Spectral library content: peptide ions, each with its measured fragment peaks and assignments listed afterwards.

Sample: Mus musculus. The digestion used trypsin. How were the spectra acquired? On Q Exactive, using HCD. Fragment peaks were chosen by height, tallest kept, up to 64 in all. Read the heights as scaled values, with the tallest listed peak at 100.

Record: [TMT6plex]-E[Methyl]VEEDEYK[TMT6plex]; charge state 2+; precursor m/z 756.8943
100.104 2
101.071 1
110.072 4
136.076 7 immonium Y
158.093 1
158.117 4
173.150 2
175.119 7
175.156 4
176.160 7
186.153 4
188.160 9
230.170 100 cleaved tag
242.151 1
248.181 3
249.160 1
299.061 4
315.262 1
343.254 2
345.234 18 a1
359.029 2
359.213 2
360.231 1
373.229 46 b1
376.276 27 y1
444.302 7 a2
446.679 2
472.297 18 b2
539.340 22 y2
573.345 4 a3
582.243 1
591.251 1
594.736 2
595.234 3
601.340 18 b3
603.246 3
603.742 9
612.255 2
612.754 4
617.331 3
634.361 1
643.844 1
650.370 7 y3-H2O
668.382 21 y3
702.388 3 a4
724.416 1
730.383 8 b4
783.410 5 y4
845.410 25 b5
912.448 5 y5
946.459 1 a6
974.454 11 b6
1024.491 1
1041.495 6 y6
1056.417 1
1109.518 1 a7
1137.520 6 b7
1140.555 5 y7
1141.567 6 y7 isotope
1155.529 2
1337.639 3
1341.650 2
1354.656 3
1355.660 14
Confidence in the match: very likely, 90%